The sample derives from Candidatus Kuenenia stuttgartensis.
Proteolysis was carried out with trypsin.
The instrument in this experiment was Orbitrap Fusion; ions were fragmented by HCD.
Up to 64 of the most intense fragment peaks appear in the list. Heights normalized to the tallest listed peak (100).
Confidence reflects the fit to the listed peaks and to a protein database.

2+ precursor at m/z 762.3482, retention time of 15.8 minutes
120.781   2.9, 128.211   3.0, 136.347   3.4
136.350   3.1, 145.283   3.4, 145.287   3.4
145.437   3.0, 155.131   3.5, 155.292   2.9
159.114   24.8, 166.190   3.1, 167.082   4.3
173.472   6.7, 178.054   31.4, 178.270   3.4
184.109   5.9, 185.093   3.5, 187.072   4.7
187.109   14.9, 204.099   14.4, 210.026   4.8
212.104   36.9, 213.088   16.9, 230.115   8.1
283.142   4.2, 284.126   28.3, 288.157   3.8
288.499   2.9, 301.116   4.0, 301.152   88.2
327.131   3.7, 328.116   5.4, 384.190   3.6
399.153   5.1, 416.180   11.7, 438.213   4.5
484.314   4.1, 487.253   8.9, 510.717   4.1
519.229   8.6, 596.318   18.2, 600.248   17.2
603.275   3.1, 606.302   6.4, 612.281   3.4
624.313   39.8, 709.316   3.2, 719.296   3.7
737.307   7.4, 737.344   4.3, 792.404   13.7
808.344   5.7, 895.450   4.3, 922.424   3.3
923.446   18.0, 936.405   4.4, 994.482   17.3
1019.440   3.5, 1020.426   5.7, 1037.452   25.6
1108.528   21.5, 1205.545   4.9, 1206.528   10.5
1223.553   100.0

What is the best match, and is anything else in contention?
SVTQAHPAMANDPNA
Certainty: near certain, 99%

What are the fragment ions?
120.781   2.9 ?, 128.211   3.0 ?, 136.347   3.4 ?
136.350   3.1 ?, 145.283   3.4 ?, 145.287   3.4 ?
145.437   3.0 ?, 155.131   3.5 ?, 155.292   2.9 ?
159.114   24.8 a2, 166.190   3.1 ?, 167.082   4.3 ?
173.472   6.7 ?, 178.054   31.4 ?, 178.270   3.4 ?
184.109   5.9 int. PN-CO, 185.093   3.5 int. DP-CO, 187.072   4.7 y2-NH3
187.109   14.9 b2, 204.099   14.4 y2, 210.026   4.8 ?
212.104   36.9 int. PN, 213.088   16.9 int. DP, 230.115   8.1 int. TQ
283.142   4.2 y3-H2O, 284.126   28.3 y3-NH3, 288.157   3.8 b3
288.499   2.9 ?, 301.116   4.0 int. AND, 301.152   88.2 y3
327.131   3.7 int. NDP, 328.116   5.4 ?, 384.190   3.6 ?
399.153   5.1 y4-NH3, 416.180   11.7 y4, 438.213   4.5 int. TQAH
484.314   4.1 ?, 487.253   8.9 b5, 510.717   4.1 y10-NH3 2+
519.229   8.6 y10 2+, 596.318   18.2 a6, 600.248   17.2 int. PAMAND
603.275   3.1 b12-H2O 2+, 606.302   6.4 b6-H2O, 612.281   3.4 b12 2+
624.313   39.8 b6, 709.316   3.2 b14-NH3 2+, 719.296   3.7 ?
737.307   7.4 ?, 737.344   4.3 ?, 792.404   13.7 b8
808.344   5.7 ?, 895.450   4.3 a9, 922.424   3.3 ?
923.446   18.0 b9, 936.405   4.4 ?, 994.482   17.3 b10
1019.440   3.5 y10-H2O, 1020.426   5.7 y10-NH3, 1037.452   25.6 y10
1108.528   21.5 b11, 1205.545   4.9 b12-H2O, 1206.528   10.5 b12-NH3
1223.553   100.0 b12

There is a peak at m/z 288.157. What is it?
Peak at m/z 288.157, assigned b3: the first 3 residues (SVT), charge 1+.

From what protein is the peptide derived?
Uncharacterized protein (kuste3558, Q1Q2S9, Kuenenia stuttgartiensis), residues 464 to 478; the same sequence is also encoded elsewhere (other genes: 2).